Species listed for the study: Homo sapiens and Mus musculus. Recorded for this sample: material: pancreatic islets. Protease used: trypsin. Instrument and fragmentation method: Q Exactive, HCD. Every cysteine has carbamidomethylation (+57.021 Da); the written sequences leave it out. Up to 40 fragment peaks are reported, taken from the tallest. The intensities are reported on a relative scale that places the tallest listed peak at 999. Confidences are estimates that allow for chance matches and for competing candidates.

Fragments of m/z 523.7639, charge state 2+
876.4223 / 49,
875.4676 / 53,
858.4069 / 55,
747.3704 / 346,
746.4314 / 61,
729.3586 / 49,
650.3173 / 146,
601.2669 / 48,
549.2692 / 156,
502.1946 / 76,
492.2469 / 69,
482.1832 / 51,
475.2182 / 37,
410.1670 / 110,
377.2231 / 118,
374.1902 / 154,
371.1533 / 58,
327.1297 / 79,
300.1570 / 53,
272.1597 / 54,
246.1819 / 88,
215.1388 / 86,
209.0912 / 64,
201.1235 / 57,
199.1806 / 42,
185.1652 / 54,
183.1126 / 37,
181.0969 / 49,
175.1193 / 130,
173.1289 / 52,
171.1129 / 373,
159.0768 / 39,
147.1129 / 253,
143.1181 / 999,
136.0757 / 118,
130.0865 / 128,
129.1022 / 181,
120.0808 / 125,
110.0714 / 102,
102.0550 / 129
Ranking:
1. GIEPTGN(deam)MVK (confidence 99%)
Modifications: deamidation on N7 | Calculated monoisotopic mass: 1045.5114 Da | Bond coverage: 8 of 9 | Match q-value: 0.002
Assignments: Imm-E (102.0550), y1-18 (129.1022), y1-17 (130.0865), a2 (143.1181), y1 (147.1129), internal TG (159.0768), b2 (171.1129), y2 (246.1819), a3 (272.1597), b3 (300.1570), internal PTGN(deam) (371.1533), y7^2 (374.1902), y3 (377.2231), y4-17 (475.2182), y4 (492.2469), internal PTGN(deam)M (502.1946), y5 (549.2692), internal PTGN(deam)MV (601.2669), y6 (650.3173), y7-18 (729.3586), y7 (747.3704), y8-18 (858.4069), y8 (876.4223)